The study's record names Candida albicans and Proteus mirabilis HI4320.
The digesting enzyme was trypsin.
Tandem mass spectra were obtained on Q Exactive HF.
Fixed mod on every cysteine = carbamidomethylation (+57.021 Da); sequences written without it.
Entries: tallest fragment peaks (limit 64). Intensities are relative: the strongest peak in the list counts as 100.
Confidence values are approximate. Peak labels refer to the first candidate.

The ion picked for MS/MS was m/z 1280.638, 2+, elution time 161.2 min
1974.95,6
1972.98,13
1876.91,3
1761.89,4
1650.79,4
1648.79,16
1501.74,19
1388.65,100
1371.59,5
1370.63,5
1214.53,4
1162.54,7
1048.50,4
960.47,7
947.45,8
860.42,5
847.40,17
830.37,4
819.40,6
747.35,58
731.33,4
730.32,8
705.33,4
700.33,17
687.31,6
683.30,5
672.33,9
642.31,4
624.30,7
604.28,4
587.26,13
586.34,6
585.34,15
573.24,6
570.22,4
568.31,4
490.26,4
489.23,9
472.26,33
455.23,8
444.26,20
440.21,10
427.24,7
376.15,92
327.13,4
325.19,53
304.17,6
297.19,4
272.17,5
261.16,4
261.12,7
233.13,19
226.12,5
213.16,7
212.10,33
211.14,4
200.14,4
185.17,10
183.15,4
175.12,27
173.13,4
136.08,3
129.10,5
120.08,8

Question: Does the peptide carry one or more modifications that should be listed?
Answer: No, none to report.

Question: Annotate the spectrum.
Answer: y1+ (175.12), y4+ (490.26), y6+ (747.35), y7+ (860.42), y8+ (947.45), y9+ (1048.50), y10+ (1162.54), y12+ (1388.65), y13+ (1501.74), y14+ (1648.79), y15+ (1761.89), y17+ (1972.98), b2+ (213.16), y4-H2O+ (472.26), y6-NH3+ (730.32), y12-H2O+ (1370.63), a2+ (185.17), LP-CO internal (183.15), LP internal (211.14), PN internal (212.10), PY-CO internal (233.13), PY internal (261.12), PNL internal (325.19), DPN internal (327.13), PYD internal (376.15), DPNL internal (440.21), LPYD internal (489.23), PCSLD internal (573.24), PENTSI internal (642.31), PYDPNL internal (700.33), imm(F) (120.08), imm(Y) (136.08)

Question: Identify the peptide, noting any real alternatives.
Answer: VLPYDPNLFIPENTSIPCSLDR
ID confidence: confident, 99%
Competing matches: none